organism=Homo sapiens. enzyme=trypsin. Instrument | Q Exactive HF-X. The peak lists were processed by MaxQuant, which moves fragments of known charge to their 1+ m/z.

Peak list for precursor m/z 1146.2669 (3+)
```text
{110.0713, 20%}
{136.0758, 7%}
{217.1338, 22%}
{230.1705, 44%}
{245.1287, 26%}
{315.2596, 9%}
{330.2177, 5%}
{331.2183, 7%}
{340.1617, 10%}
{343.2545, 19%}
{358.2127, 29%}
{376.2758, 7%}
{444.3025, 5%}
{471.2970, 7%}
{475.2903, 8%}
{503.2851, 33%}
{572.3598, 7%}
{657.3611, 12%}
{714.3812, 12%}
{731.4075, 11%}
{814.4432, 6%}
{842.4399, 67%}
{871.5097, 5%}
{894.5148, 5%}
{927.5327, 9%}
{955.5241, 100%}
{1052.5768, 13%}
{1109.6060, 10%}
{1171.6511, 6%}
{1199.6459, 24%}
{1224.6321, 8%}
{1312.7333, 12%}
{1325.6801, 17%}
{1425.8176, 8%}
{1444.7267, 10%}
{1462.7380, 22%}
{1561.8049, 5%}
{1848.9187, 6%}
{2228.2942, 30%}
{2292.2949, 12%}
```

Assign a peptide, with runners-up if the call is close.
[TMT6plex]-LC[Carbamidomethyl]PGGQLPFLLYGTEVHTDTNK[TMT6plex]IEEF (almost certain, 99%)

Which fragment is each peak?
b7	955.5241
b6	842.4399
tag ion	230.1705
b2	503.2851
int. LPF	358.2127
int. PF	245.1287
b9	1199.6459
y10	1462.7380
int. PF-28	217.1338
imm(H)	110.0713
b1	343.2545
y9	1325.6801
b8	1052.5768
b4	657.3611
b10	1312.7333
b5	714.3812
y10-18	1444.7267
int. PGGQ	340.1617
y7	1109.6060
a1	315.2596
a7	927.5327
y8	1224.6321
b11	1425.8176
a2	475.2903
int. LPFL	471.2970
imm(Y)	136.0758
y14	1848.9187
a6	814.4432
a9	1171.6511
y5	894.5148
y11	1561.8049

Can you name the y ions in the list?
y5, y7, y8, y9, y10, y11 and y14.

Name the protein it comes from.
Chloride intracellular channel protein 1 (CLIC1, O00299), residues 58 to 83.

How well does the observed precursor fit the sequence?
Theoretical m/z 1146.2670; mass error 0.0 ppm.